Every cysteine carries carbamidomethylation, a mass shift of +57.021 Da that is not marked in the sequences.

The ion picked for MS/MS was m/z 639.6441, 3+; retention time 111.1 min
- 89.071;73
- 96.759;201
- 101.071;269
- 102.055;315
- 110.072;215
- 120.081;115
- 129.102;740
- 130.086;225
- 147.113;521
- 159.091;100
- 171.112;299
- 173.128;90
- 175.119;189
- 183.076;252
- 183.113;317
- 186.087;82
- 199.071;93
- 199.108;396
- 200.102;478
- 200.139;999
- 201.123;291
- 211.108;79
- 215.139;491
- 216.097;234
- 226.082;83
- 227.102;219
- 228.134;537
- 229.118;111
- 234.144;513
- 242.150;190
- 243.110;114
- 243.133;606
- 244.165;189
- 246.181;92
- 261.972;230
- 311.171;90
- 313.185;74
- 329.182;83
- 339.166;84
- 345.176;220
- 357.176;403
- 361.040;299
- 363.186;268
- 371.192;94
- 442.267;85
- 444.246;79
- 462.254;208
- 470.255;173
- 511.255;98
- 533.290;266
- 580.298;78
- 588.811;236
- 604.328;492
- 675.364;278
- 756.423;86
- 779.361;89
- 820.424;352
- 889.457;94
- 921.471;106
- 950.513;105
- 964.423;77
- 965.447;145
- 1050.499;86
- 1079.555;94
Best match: IEAGVTNEDANQAAAVESK - confident
Mass error: -1.0 ppm
Bonds covered: 10 of 18
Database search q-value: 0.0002
Order not fixed by the main ion series: I1-E2, A3-G4, T6-Q12
Annotated peaks: 101.071 Q immonium; 102.055 E immonium; 129.102 y1-H2O; 130.086 y1-NH3; 147.113 y1; 215.139 a2; 228.134 int(AGV); 234.144 y2; 242.150 int(AAV); 243.133 b2; 313.185 int(AAAV); 329.182 y7-H2O²⁺; 345.176 y3-H2O; 357.176 int(EAGV); 363.186 y3; 371.192 b4; 442.267 a5; 444.246 y4-H2O; 462.254 y4; 470.255 b5; 533.290 y5; 604.328 y6; 675.364 y7

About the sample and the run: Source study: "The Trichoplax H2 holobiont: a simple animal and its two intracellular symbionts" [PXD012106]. Species of origin: Trichoplax sp. H2. Conditions of this sample: material: whole animals. Digestion: trypsin. Acquisition details: instrument Q Exactive, fragmentation HCD.